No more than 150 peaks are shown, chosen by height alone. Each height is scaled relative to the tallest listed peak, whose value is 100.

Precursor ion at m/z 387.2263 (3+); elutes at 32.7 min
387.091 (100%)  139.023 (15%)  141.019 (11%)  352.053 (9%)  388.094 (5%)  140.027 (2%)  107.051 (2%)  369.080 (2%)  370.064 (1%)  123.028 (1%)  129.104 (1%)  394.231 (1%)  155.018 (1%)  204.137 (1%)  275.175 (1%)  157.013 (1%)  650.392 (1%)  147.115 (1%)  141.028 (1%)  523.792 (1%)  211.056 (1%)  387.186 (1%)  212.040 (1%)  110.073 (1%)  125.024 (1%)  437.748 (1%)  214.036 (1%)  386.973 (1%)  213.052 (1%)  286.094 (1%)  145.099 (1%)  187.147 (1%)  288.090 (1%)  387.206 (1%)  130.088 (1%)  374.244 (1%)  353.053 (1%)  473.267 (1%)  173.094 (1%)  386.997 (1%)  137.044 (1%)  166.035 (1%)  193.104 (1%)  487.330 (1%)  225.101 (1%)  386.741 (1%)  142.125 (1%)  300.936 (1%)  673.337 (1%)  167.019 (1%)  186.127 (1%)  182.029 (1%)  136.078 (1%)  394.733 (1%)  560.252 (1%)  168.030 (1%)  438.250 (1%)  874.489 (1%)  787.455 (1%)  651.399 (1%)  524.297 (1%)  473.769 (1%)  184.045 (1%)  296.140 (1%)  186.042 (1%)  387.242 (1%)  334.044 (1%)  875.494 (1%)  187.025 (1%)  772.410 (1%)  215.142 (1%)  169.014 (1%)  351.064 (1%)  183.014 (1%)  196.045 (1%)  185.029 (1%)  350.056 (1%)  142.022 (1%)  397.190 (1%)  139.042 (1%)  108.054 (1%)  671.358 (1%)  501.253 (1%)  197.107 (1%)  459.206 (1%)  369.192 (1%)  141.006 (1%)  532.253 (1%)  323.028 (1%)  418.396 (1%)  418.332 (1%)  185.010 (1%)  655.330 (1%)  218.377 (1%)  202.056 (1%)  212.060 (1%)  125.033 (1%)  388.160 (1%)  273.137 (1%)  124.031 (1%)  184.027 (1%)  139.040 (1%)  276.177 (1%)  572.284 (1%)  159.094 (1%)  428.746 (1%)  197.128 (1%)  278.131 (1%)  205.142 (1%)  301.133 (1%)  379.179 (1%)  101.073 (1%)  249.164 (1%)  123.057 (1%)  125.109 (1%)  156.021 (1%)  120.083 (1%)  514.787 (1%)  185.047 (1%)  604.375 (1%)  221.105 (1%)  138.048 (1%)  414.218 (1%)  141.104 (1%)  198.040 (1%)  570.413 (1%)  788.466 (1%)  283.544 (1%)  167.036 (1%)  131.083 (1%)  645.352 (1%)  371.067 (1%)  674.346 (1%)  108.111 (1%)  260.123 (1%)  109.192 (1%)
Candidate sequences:
- ITASHYIVAGK - probable, 90%
PTMs: none
Chemical formula: C53H86N14O15
Theoretical neutral mass: 1158.6397 Da
Backbone bonds with an ion: 10 of 10
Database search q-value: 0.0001
Protein: HlyC/CorC family transporter (CKN69_04775, A0A5F0N2G5)
Species: Carnobacterium divergens
Identified fragments: 129.10 (y1-H2O), 394.23 (y7++), 204.14 (y2), 275.18 (y3), 650.39 (y6), 147.12 (y1), 523.79 (y10++), 110.07 (Imm-H), 437.75 (y8++), 187.15 (a2), 130.09 (y1-NH3), 374.24 (y4), 473.27 (y9++), 487.33 (y5), 673.34 (b6), 186.13 (y2-H2O), 136.08 (Imm-Y), 394.73 (y7++ 13C), 438.25 (y8++ 13C), 874.49 (y8), 787.46 (y7), 651.40 (y6 13C), 524.30 (y10++ 13C), 473.77 (y9++ 13C), 875.49 (y8 13C), 215.14 (b2), 655.33 (b6-H2O), 276.18 (y3 13C), 428.75 (y8-H2O++), 197.13 (b2-H2O), 205.14 (y2 13C), 514.79 (y10-H2O++), 674.35 (b6 13C)

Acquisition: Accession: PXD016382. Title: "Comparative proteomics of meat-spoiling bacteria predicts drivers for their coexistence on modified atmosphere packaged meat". enzyme=trypsin. Run on Q Exactive HF-X, fragmented with HCD.